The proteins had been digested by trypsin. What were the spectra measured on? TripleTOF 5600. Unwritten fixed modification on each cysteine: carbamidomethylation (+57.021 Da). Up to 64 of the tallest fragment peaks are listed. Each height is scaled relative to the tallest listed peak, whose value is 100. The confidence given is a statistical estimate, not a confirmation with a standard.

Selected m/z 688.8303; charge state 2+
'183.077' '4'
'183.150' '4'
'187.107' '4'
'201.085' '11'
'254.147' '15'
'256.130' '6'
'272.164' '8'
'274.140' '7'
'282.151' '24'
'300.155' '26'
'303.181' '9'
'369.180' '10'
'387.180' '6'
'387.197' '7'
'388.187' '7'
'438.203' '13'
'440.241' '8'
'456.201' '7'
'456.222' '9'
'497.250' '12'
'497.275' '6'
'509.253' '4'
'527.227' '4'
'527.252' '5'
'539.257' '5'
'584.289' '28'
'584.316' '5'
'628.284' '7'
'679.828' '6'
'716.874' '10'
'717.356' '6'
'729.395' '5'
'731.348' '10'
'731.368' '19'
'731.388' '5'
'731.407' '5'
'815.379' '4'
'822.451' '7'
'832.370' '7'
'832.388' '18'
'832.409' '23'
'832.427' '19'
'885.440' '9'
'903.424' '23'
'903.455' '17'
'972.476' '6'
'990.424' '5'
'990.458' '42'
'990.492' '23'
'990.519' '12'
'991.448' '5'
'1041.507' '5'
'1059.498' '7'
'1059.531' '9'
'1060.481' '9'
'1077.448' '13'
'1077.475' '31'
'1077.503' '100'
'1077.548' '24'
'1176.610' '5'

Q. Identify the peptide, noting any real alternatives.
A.
1. [Acetyl]-ASVSSATFSGHGAR, probability 99%

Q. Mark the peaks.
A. {"183.08": "b2-H2O", "187.11": "internal SV", "201.09": "b2", "256.13": "internal SVS-H2O", "272.16": "a3", "274.14": "internal SVS", "300.16": "b3", "303.18": "y3", "369.18": "b4-H2O", "440.24": "y4", "456.20": "b5-H2O", "497.25": "y5", "527.25": "b6-H2O", "539.26": "y11²⁺", "584.29": "y6", "628.28": "b7-H2O", "679.83": "precursor-H2O²⁺", "731.37": "y7", "815.38": "y8-NH3", "832.41": "y8", "885.44": "y9-H2O", "903.46": "y9", "972.48": "y10-H2O", "990.49": "y10", "1059.50": "y11-H2O", "1060.48": "y11-NH3", "1077.50": "y11"}

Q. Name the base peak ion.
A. m/z 1077.503 = y11; the last 11 residues (SSATFSGHGAR), charge 1+.